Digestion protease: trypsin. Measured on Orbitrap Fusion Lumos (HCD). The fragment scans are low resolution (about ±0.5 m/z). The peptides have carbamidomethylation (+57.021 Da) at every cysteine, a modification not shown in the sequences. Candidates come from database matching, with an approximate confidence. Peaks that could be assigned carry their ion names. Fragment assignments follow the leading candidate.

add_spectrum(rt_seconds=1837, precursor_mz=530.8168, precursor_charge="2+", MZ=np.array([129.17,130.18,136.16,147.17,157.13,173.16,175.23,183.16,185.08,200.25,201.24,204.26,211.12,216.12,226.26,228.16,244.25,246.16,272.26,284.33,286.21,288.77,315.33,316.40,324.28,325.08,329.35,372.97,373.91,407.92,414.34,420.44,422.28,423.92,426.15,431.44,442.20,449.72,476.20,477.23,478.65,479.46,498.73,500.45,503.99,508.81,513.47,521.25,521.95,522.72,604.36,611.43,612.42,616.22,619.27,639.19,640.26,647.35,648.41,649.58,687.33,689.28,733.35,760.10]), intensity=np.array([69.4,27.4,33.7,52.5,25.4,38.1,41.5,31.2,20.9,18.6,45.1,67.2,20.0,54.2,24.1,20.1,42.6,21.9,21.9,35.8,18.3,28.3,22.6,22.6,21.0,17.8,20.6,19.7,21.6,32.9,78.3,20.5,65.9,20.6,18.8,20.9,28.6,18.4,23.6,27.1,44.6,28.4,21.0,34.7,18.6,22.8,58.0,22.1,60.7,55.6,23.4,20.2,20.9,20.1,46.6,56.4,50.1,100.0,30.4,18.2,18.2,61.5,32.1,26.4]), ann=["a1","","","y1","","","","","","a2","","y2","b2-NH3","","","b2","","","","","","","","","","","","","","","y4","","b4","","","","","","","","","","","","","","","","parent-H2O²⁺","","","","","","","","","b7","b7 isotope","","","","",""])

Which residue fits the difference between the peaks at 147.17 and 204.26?
The gap is 57.09, which matches glycine (G), residue mass 57.02.

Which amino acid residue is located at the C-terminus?
K = lysine.

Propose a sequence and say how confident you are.
RAPPGPAPLGK (99%)

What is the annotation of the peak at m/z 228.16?
The peak at m/z 228.16 belongs to b2, i.e. the first 2 residues (RA), charge 1+.

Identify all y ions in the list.
y1, y2 and y4.